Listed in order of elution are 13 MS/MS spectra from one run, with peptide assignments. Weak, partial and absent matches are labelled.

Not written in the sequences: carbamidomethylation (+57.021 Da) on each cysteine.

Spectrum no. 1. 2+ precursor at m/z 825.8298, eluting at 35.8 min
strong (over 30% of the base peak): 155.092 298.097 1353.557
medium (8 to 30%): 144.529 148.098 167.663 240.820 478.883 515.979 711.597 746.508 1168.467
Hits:
- HCNAGNYNNSCSPR (60%)
Fragment annotation: b2 at 298.097 | y10 at 1168.467 | y12 at 1353.557

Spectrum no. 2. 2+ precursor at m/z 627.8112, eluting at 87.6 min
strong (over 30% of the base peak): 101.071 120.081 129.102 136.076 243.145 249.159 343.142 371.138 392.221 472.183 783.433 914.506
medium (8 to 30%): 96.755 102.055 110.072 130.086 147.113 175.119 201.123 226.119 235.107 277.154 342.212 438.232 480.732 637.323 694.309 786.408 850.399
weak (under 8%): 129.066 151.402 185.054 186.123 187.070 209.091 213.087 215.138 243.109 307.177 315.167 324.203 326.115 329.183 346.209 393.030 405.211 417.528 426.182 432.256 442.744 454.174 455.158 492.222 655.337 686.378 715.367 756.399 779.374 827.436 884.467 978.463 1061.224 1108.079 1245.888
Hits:
- YLQAEM(+15.99)ASGIR (99%)
Error: +0.3 ppm | Explained intensity: 29% | Bonds covered: 5 of 10 | Residues the ladder does not order: Y1-L2, E5-A7, S8-I10
Fragment annotation: imm Q at 101.071 | imm E at 102.055 | imm Y at 136.076 | y1 at 175.119 | y5-H2O++ at 243.145 | a2 at 249.159 | b2 at 277.154 | internal ASGI at 329.183 | b3 at 405.211 | y4 at 432.256 | y9-H2O++ at 480.732 | y7-CH4SO at 715.367 | y7 at 779.374 | y8-CH4SO at 786.408 | y8 at 850.399 | y9 at 978.463

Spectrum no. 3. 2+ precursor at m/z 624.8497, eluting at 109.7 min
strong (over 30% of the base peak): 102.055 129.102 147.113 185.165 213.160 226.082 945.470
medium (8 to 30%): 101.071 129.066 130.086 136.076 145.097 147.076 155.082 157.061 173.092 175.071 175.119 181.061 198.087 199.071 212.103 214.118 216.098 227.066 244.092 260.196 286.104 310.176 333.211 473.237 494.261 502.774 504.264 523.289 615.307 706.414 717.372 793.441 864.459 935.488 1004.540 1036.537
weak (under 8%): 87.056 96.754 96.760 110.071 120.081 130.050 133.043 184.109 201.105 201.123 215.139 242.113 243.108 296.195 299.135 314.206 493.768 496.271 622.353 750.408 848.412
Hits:
- LVTANQVNVYK (99%)
Error: -2.0 ppm | Explained intensity: 38% | Bonds covered: 8 of 10 | Residues the ladder does not order: L1-V2, N8-V9
Fragment annotation: imm N at 87.056 | imm Q at 101.071 | y1-H2O at 129.102 | y1-NH3 at 130.086 | imm Y at 136.076 | y1 at 147.113 | a2 at 185.165 | b2 at 213.160 | b3-H2O at 296.195 | y2 at 310.176 | b3 at 314.206 | y4 at 523.289 | y5 at 622.353 | y6 at 750.408 | y7 at 864.459 | y8 at 935.488 | y9 at 1036.537
Further peaks fit a co-eluting peptide: SSEPMNVDEIK/2 at m/z 624.79, with b2 at 175.071 | y2 at 260.196 | y4 at 504.264 | y6 at 717.372 | y7 at 848.412 | y8 at 945.470

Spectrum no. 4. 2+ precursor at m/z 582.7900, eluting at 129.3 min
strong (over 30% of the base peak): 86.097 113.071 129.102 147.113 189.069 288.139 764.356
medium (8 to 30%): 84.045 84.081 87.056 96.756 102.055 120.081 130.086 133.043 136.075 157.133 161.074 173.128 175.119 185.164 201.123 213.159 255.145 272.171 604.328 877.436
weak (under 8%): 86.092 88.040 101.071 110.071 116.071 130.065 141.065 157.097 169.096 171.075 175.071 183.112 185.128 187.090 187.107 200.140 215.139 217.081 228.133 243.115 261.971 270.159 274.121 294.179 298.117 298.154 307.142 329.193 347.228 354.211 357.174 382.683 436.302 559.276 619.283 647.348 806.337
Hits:
- GMVLCAADTVK (99%)
Error: -2.1 ppm | Explained intensity: 50% | Bonds covered: 6 of 10 | Residues the ladder does not order: G1-M2, A6-D8, T9-V10
Fragment annotation: imm K-NH3 at 84.081 | imm L/I at 86.097 | imm D at 88.040 | y1-H2O at 129.102 | y1-NH3 at 130.086 | imm C(cam) at 133.043 | y1 at 147.113 | a2 at 161.074 | b2 at 189.069 | b3 at 288.139 | y3 at 347.228 | y7++ at 382.683 | y6 at 604.328 | y7 at 764.356 | y8 at 877.436

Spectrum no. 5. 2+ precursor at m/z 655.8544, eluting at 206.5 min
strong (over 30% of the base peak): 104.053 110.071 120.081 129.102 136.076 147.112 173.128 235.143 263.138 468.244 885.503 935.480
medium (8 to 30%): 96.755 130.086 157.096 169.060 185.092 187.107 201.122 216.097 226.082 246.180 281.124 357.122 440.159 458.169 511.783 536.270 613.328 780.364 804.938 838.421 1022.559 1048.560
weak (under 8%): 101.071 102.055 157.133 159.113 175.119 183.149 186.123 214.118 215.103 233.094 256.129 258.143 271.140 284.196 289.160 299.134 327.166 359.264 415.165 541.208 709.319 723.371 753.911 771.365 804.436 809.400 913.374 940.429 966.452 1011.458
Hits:
- YVIPSAAFESVK (90%)
Error: +1.9 ppm | Explained intensity: 53% | Bonds covered: 5 of 11 | Residues the ladder does not order: Y1-V2, S5-S10
Fragment annotation: imm E at 102.055 | imm F at 120.081 | y1-H2O at 129.102 | y1-NH3 at 130.086 | imm Y at 136.076 | y1 at 147.112 | internal PS-CO at 157.096 | internal SV-CO at 159.113 | internal PS at 185.092 | internal SV at 187.107 | a2 at 235.143 | y2 at 246.180 | internal PSA at 256.129 | b2 at 263.138 | internal PSAA at 327.166 | y9++ at 468.244 | b6-H2O at 613.328 | y8 at 838.421 | y9 at 935.480 | y10 at 1048.560

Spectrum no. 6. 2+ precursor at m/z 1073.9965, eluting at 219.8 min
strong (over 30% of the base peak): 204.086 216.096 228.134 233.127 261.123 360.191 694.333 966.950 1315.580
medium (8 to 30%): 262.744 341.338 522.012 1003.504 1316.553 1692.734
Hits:
- SQPYVGSLGAGSDYAPFM(+15.99)QR (60%)
Fragment annotation: b2 at 216.096 | internal PYV at 360.191 | y5 at 694.333 | y12 at 1315.580

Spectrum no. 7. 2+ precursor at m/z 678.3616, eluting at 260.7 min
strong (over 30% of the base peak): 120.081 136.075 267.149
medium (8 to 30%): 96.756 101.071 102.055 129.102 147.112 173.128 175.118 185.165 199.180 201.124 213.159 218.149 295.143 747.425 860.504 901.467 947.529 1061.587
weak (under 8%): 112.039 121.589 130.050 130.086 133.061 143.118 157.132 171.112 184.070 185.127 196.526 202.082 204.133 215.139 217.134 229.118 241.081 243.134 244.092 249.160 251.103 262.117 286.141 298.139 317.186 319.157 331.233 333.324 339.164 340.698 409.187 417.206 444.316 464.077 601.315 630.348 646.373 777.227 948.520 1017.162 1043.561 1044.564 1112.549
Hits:
- FFNSLTSDLLAK (99%)
Error: -3.4 ppm | Explained intensity: 58% | Bonds covered: 9 of 11 | Residues the ladder does not order: S7-D8
Fragment annotation: imm F at 120.081 | y1-H2O at 129.102 | y1-NH3 at 130.086 | y1 at 147.112 | internal LA-CO at 157.132 | internal NS-H2O at 184.070 | internal LA at 185.127 | y2-NH3 at 201.124 | internal NS at 202.082 | internal LT at 215.139 | y2 at 218.149 | internal DL at 229.118 | internal FN at 262.117 | a2 at 267.149 | b2 at 295.143 | y3 at 331.233 | b3 at 409.187 | y4 at 444.316 | y6 at 646.373 | y7 at 747.425 | y8 at 860.504 | y9 at 947.529 | y10-H2O at 1043.561 | y10-NH3 at 1044.564 | y10 at 1061.587

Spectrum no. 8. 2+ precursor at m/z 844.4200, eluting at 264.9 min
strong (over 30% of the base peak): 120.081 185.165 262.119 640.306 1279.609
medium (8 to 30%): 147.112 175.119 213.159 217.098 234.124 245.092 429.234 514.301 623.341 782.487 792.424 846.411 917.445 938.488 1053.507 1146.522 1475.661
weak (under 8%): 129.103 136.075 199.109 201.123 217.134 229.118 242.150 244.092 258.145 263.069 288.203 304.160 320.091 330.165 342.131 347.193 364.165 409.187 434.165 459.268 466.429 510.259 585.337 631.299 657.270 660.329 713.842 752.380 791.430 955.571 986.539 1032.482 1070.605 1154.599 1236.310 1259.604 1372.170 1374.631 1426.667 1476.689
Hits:
- VITDINDAWENLER (99%)
Error: +2.4 ppm | Explained intensity: 24% | Bonds covered: 10 of 13 | Residues the ladder does not order: V1-I2, E10-L12
Fragment annotation: y1 at 175.119 | a2 at 185.165 | b2 at 213.159 | y2 at 304.160 | internal ITD at 330.165 | b4 at 429.234 | y5 at 660.329 | y6 at 846.411 | y7 at 917.445 | y8 at 1032.482 | y9 at 1146.522 | y10 at 1259.604 | y11 at 1374.631 | y12 at 1475.661
Further peaks fit a co-eluting peptide: FNFPEDSVEIYAEK/2 at m/z 844.39, with y1 at 147.112 | b2 at 262.119 | y3 at 347.193 | b3 at 409.187 | y4 at 510.259 | y5 at 623.341 | y6 at 752.380 | y8 at 938.488 | y9 at 1053.507 | y11 at 1279.609 | y12 at 1426.667

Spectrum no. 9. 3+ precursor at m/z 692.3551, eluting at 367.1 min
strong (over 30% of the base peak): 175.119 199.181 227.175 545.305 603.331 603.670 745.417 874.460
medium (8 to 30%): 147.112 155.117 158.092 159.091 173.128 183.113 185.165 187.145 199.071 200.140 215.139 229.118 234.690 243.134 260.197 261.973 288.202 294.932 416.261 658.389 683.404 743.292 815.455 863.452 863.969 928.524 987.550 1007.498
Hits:
- LLSGDDLEGSTIESIEQLR (99%)
Error: +0.2 ppm | Explained intensity: 63% | Bonds covered: 9 of 18 | Residues the ladder does not order: S3-T11
Fragment annotation: y1-NH3 at 158.092 | y1 at 175.119 | internal TI-CO at 187.145 | a2 at 199.181 | internal TI at 215.139 | b2 at 227.175 | internal DL at 229.118 | internal LE at 243.134 | y2 at 288.202 | y3 at 416.261 | y4 at 545.305 | y5 at 658.389 | y6 at 745.417 | y7 at 874.460 | y8 at 987.550

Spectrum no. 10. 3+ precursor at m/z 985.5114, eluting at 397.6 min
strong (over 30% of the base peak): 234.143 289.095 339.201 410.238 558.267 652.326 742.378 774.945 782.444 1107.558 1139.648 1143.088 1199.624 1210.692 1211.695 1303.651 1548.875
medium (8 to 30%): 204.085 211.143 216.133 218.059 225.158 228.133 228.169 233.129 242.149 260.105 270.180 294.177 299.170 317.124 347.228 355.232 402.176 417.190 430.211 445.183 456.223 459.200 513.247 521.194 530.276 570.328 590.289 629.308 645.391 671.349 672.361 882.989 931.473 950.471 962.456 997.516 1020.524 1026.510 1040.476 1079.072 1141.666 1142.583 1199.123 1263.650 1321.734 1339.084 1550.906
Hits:
- IGVCGAIAGYNDSQPLQAPLFHGQLISK (90%)
Error: +0.1 ppm | Explained intensity: 58% | Bonds covered: 12 of 27 | Residues the ladder does not order: I1-V3, G5-A6, G9-Q14, P15-Q17, P19-F21, G23-L25, S27-K28
Fragment annotation: y2-H2O at 216.133 | y2 at 234.143 | internal GAI at 242.149 | b3 at 270.180 | internal CGA at 289.095 | internal GQL at 299.170 | internal GVC at 317.124 | internal QPL at 339.201 | y3 at 347.228 | internal QLI at 355.232 | internal CGAI at 402.176 | internal PLQA at 410.238 | b4 at 430.211 | a6 at 530.276 | b6 at 558.267 | y10++ at 570.328 | y6 at 645.391 | b7 at 671.349 | b8 at 742.378 | y14++ at 774.945 | y7 at 782.444 | y10 at 1139.648 | y21++ at 1142.583 | y22++ at 1199.123 | y11 at 1210.692 | y11 isotope at 1211.695 | y12-NH3 at 1321.734 | y14 at 1548.875

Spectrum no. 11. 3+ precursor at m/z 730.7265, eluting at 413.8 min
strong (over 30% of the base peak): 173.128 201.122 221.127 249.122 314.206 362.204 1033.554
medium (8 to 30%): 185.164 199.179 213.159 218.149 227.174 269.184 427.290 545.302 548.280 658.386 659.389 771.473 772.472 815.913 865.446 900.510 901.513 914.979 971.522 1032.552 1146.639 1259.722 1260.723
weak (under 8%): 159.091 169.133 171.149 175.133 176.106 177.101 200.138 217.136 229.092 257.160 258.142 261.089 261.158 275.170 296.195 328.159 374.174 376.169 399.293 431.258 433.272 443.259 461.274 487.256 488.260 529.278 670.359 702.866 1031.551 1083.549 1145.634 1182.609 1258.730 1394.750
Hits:
- TFLVVPEIDREMLVWSQK (90%)
Error: +1.0 ppm | Explained intensity: 27% | Bonds covered: 8 of 17 | Residues the ladder does not order: T1-F2, P6-E7, I8-V14, Q17-K18
Fragment annotation: imm W at 159.091 | a2 at 221.127 | b2 at 249.122 | y2-H2O at 257.160 | y2-NH3 at 258.142 | y2 at 275.170 | internal VVP at 296.195 | b3 at 362.204 | internal EML at 374.174 | b4-H2O at 443.259 | b4 at 461.274 | y4 at 548.280 | y11++ at 702.866 | y13++ at 815.913 | y14++ at 865.446 | b15++ at 914.979 | y16++ at 971.522

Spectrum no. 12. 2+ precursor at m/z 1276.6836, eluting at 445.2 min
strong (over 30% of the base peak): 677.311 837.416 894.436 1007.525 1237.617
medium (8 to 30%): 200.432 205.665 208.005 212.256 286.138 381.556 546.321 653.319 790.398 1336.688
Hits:
- IYIDDGLISLLVTEIGPDFVMTK (90%)
Error: +1.2 ppm | Explained intensity: 71% | Bonds covered: 7 of 22 | Residues the ladder does not order: I1-G6, I8-L11, T13-E14, P17-K23
Fragment annotation: internal DGL at 286.138 | b6 at 677.311 | b7 at 790.398 | y7 at 837.416 | y8 at 894.436 | y9 at 1007.525 | y11 at 1237.617 | y12 at 1336.688

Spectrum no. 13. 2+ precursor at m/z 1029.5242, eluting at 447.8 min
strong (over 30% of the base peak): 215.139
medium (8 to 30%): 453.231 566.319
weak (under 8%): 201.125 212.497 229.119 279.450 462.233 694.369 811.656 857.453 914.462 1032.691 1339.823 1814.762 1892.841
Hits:
- (-17.03)-QIIDIQYGIIDSDWSIPV (90%)
Error: -0.9 ppm | Explained intensity: 84% | Bonds covered: 6 of 17 | Residues the ladder does not order: Q1-D4, I9-I16, P17-V18
Fragment annotation: internal SI at 201.125 | y2 at 215.139 | internal ID at 229.119 | b4 at 453.231 | internal IQYG at 462.233 | b5 at 566.319 | b6 at 694.369 | b7 at 857.453 | b8 at 914.462

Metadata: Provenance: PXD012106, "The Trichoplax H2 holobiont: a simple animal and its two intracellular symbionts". The sample is from Trichoplax sp. H2. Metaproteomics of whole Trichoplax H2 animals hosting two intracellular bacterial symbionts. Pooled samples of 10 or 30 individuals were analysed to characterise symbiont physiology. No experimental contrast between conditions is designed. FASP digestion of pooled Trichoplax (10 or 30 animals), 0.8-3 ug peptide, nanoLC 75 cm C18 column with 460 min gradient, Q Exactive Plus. Recorded for this sample: material: whole animals. Protease used: trypsin. These are HCD spectra.